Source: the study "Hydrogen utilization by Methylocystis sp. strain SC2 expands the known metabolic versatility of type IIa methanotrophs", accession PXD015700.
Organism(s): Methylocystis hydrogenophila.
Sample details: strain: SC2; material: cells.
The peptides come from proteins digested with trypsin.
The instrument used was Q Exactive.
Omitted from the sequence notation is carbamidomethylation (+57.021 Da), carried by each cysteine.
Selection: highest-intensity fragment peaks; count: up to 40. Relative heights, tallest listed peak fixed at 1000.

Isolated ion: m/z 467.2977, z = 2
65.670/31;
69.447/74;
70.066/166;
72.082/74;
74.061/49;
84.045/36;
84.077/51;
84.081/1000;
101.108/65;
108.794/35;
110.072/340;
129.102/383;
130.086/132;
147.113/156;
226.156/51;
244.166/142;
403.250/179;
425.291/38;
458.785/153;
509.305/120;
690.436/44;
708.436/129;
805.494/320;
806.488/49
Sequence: KPAKPPAPK
Match confidence: almost certain
Mods: none | Elemental formula: C44H76N12O10 | Precursor mass error: +0.1 ppm | Source protein: OmpA family protein (F7D13_10005, A0ABX6EHT9) | Order taken from the database: A3-K4, P5-A7
Ion assignments: 147.11 (y1+) | 244.17 (y2+) | 509.31 (y5+) | 708.44 (y7+) | 805.49 (y8+) | 403.25 (y8++) | 226.16 (b2+) | 425.29 (b4+) | 690.44 (b7+) | 129.10 (y1-H2O+) | 130.09 (y1-NH3+) | 101.11 (a1+) | 458.79 (prec-NH3++) | 70.07 (P immonium) | 84.08 (K-NH3 immonium)